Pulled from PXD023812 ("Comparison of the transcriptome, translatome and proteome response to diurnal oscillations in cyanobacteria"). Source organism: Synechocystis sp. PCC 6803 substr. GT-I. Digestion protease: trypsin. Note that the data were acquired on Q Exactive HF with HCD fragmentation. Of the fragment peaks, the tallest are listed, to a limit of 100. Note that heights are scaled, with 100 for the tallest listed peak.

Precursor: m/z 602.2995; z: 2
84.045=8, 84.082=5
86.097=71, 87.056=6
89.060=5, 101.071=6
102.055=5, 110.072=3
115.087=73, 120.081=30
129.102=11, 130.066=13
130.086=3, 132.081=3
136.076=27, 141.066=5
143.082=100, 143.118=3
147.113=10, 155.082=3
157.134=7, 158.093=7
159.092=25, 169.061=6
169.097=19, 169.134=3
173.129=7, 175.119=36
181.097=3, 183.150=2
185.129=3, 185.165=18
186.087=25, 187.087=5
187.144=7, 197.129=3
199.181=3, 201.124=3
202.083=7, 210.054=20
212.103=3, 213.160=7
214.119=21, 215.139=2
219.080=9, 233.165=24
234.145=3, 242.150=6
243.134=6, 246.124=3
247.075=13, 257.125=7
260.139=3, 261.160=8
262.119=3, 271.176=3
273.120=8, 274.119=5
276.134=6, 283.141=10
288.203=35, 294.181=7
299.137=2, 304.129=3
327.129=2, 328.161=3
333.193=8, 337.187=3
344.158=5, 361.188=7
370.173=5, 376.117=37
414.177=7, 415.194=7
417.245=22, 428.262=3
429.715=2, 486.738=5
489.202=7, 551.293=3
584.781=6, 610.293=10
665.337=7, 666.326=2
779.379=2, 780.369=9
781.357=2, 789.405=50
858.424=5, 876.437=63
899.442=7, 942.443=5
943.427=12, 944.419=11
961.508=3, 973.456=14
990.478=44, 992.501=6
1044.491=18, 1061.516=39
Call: AAANSWWEIR
Confidence in the match: 99%
Competing matches: n/a
Chemical formula: C55H78N16O15 | Precursor mass error: +1.0 ppm | Explained intensity: 59% | Cleavages seen: 7 of 9 | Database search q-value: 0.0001 | Species: Synechocystis sp. | Residues the ladder does not order: none
Fragment assignments:
175.119 y1 +R
288.203 y2 +I
417.245 y3 +E
789.405 y5 +WW
876.437 y6 +S
990.478 y7 +N
1061.516 y8 +A
143.082 b2 +AA
214.119 b3 +A
328.161 b4 +N
415.194 b5 +S
158.093 y1-NH3
271.176 y2-NH3
858.424 y6-H2O
429.715 y6-H2O²⁺
973.456 y7-NH3
486.738 y7-H2O²⁺
1044.491 y8-NH3
115.087 a2
186.087 int AN
202.083 int NS
215.139 int EI-CO
243.134 int EI
246.124 int SW-CO
257.125 int AAN
273.120 int ANS
274.119 int SW
344.158 int AANS
84.045 immonium E-H2O
86.097 immonium L/I
87.056 immonium N
102.055 immonium E
159.092 immonium W